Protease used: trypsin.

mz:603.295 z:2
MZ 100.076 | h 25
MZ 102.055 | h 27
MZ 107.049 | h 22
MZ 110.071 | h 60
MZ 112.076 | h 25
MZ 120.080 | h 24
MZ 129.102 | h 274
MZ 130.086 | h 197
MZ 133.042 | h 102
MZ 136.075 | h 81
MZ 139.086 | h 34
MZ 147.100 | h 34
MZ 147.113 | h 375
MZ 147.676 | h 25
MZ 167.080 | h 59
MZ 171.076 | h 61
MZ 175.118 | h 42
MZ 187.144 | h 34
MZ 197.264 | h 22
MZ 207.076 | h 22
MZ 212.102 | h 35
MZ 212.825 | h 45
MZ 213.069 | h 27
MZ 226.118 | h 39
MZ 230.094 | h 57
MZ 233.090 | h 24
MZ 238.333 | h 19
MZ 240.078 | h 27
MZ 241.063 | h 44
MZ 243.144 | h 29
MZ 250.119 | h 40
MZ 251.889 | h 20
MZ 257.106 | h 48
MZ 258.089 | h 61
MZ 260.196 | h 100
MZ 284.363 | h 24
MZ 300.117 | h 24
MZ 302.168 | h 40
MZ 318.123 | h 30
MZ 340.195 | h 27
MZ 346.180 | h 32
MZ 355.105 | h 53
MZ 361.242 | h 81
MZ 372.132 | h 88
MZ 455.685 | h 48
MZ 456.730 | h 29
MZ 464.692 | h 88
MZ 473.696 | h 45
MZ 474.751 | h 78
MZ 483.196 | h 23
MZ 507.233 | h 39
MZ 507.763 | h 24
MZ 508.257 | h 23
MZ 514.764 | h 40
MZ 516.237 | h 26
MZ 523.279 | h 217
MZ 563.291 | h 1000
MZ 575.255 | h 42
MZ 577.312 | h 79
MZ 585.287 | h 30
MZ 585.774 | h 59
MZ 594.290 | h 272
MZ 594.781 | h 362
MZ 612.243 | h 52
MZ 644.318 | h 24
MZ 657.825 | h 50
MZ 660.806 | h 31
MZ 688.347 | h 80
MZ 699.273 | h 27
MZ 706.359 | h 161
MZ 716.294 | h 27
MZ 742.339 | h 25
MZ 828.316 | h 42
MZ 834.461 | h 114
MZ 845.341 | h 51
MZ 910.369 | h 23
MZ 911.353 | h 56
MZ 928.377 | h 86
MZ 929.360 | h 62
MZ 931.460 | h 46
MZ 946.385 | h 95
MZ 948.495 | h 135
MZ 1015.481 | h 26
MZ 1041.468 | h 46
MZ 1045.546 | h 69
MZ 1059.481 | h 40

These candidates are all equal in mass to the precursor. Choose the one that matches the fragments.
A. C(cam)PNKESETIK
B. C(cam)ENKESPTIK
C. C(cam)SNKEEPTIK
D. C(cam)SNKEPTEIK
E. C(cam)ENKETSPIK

A; C(cam)PNKESETIK. How many b and y ions match? 17 for A, 9 for B, 9 for C, 8 for D and 7 for E.

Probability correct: 99%
Identified fragments:
102.055	imm(E)
129.102	y1-H2O
130.086	y1-NH3
133.042	a1
147.113	y1
212.102	int. PN
230.094	a2
240.078	b2-H2O
243.144	int. NK
258.089	b2
260.196	y2
340.195	int. PNK
355.105	b3-NH3
361.242	y3
372.132	b3
464.692	b8-H2O^2+
473.696	b8^2+
474.751	y8^2+
483.196	b4-NH3
514.764	y9-NH3^2+
523.279	y9^2+
577.312	y5
594.290	prec-H2O^2+
594.781	prec-NH3^2+
612.243	b5-NH3
688.347	y6-H2O
699.273	b6-NH3
706.359	y6
716.294	b6
828.316	b7-NH3
834.461	y7
845.341	b7
928.377	b8-H2O
929.360	b8-NH3
931.460	y8-NH3
946.385	b8
948.495	y8
1041.468	b9-H2O
1045.546	y9
1059.481	b9